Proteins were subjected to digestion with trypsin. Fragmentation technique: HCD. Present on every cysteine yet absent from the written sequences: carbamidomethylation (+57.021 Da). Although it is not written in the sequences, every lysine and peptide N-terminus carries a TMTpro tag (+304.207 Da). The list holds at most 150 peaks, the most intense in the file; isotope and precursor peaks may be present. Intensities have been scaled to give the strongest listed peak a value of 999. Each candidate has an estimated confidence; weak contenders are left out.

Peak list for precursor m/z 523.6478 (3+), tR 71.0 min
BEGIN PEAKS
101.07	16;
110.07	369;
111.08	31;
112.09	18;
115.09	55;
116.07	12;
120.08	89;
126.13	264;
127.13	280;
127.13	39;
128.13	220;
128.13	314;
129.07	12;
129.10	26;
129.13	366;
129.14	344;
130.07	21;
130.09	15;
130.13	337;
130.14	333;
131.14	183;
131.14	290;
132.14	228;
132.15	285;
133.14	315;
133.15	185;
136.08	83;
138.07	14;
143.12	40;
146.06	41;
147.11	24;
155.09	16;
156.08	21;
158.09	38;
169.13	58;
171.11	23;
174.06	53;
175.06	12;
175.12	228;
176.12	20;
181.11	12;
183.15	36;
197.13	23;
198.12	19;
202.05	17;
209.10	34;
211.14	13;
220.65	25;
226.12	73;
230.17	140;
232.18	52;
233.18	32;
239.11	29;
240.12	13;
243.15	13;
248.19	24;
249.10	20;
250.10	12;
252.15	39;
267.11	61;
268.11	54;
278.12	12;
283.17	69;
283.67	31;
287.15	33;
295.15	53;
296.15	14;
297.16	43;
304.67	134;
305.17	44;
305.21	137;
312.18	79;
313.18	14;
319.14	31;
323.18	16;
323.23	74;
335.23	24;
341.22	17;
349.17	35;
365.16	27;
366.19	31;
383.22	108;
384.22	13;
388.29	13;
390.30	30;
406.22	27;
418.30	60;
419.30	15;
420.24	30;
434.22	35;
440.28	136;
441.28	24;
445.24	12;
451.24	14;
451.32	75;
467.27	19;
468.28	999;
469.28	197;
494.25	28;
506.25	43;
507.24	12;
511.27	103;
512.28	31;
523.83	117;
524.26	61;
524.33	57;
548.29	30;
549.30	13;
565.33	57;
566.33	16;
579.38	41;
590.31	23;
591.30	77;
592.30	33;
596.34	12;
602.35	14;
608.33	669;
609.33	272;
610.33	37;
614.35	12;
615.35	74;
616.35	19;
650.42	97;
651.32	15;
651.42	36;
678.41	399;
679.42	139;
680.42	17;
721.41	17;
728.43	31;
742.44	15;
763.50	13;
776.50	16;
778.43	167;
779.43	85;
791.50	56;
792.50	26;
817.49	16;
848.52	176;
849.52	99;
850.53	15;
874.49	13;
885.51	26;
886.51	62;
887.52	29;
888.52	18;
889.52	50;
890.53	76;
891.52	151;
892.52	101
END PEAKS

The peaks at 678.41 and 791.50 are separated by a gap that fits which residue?
That is a gap of 113.09, so it matches leucine or isoleucine (L/I) (residue mass 113.08).

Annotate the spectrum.
  175.12 y1
  312.18 y2
  383.22 y3
  511.27 y4
  608.33 y5
  304.67 y5^2
  721.41 y6
  778.43 y7
  891.52 y8
  468.28 b1
  565.33 b2
  678.41 b3
  791.50 b4
  848.52 b5
  158.09 y1-NH3
  295.15 y2-NH3
  366.19 y3-NH3
  494.25 y4-NH3
  591.30 y5-NH3
  874.49 y8-NH3
  440.28 a1
  650.42 a3
  763.50 a4
  143.12 int(LG-CO)
  171.11 int(LG)
  181.11 int(AH-CO)
  183.15 int(PI-CO)
  198.12 int(PQ-CO)
  209.10 int(AH)
  211.14 int(PI)
  226.12 int(PQ)
  297.16 int(PQA)
  434.22 int(PQAH)
  101.07 immonium Q
  110.07 immonium H
  112.09 immonium R-NH3
  136.08 immonium Y
  305.21 tag ion
  126.13 reporter ion
  127.13 reporter ion
  127.13 reporter ion
  128.13 reporter ion
  128.13 reporter ion
  129.13 reporter ion
  129.14 reporter ion
  130.13 reporter ion
  130.14 reporter ion
  131.14 reporter ion
  131.14 reporter ion
  132.14 reporter ion
  132.15 reporter ion
  133.14 reporter ion
  133.15 reporter ion
  111.08 immonium H isotope
  176.12 y1 isotope
  296.15 y2-NH3 isotope
  305.17 y5^2 isotope
  313.18 y2 isotope
  384.22 y3 isotope
  441.28 a1 isotope
  469.28 b1 isotope
  512.28 y4 isotope
  566.33 b2 isotope
  592.30 y5-NH3 isotope
  609.33 y5 isotope
  610.33 y5 2nd isotope
  651.42 a3 isotope
  679.42 b3 isotope
  680.42 b3 2nd isotope
  779.43 y7 isotope
  792.50 b4 isotope
  849.52 b5 isotope
  850.53 b5 2nd isotope
  892.52 y8 isotope

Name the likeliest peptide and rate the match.
1. YPILGIPQAHR | secure, 99%